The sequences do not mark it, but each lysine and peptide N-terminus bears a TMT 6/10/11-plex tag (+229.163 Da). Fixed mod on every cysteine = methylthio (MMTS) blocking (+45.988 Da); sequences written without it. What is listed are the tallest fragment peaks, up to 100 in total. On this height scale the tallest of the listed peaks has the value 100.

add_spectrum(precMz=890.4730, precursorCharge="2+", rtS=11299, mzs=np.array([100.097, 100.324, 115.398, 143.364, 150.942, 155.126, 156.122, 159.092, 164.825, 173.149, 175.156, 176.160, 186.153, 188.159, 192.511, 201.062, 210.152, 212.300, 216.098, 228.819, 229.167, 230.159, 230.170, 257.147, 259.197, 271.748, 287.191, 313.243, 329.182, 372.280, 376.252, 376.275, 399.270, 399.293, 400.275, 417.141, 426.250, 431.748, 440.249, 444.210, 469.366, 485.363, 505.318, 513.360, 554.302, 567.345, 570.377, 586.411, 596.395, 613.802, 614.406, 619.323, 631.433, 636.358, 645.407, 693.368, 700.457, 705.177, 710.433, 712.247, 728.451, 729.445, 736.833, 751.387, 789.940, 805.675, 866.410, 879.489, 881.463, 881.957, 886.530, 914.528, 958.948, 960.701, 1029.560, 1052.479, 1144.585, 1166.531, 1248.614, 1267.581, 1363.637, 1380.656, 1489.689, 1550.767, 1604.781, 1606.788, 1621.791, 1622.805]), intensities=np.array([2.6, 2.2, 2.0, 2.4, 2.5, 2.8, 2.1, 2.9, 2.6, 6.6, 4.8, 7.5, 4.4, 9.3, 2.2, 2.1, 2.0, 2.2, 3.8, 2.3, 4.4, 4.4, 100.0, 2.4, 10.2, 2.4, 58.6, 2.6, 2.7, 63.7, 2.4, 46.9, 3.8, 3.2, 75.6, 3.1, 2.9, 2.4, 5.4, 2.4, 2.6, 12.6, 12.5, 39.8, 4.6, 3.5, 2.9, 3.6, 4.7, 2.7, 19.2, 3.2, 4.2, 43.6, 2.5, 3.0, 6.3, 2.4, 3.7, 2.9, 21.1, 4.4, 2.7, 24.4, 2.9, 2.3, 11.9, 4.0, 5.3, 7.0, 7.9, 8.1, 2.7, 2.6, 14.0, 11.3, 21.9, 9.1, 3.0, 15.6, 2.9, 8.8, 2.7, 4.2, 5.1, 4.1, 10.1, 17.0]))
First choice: GIITNWDDMEK, 0.99
Modifications: only the fixed ones
Molecular formula: C73[13C]8H128N16[15N]2O24S
Monoisotopic mass: 1778.9279 Da
Matched intensity: 76%
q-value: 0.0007
Precursor neutral mass: 1778.931 Da
Termini: one end was not made by the enzyme
Order taken from the database: none
Fragment annotation:
m/z 376.275: y1
m/z 505.318: y2
m/z 636.358: y3
m/z 751.387: y4
m/z 866.410: y5
m/z 1166.531: y7
m/z 1267.581: y8
m/z 1380.656: y9
m/z 287.191: b1
m/z 400.275: b2
m/z 513.360: b3
m/z 614.406: b4
m/z 728.451: b5
m/z 914.528: b6
m/z 1029.560: b7
m/z 1144.585: b8
m/z 1363.637: y9-NH3
m/z 596.395: b4-H2O
m/z 710.433: b5-H2O
m/z 259.197: a1
m/z 372.280: a2
m/z 485.363: a3
m/z 586.411: a4
m/z 700.457: a5
m/z 886.530: a6
m/z 881.463: prec-H2O^2+
m/z 881.957: prec-NH3^2+
m/z 216.098: TN internal
m/z 329.182: ITN internal
m/z 417.141: WDD internal
m/z 159.092: imm. W
m/z 230.170: intact tag

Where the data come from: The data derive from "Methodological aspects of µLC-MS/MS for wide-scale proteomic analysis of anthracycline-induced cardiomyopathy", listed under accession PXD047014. Species sampled: Oryctolagus cuniculus. The sample: strain: New Zealand White; material: left ventricular myocardium; tmt channels: daunorubicin-treated and saline control, 3 animals each. Cleaved with trypsin. The peptide ions were fragmented by HCD; the mass spectrometer was Q Exactive.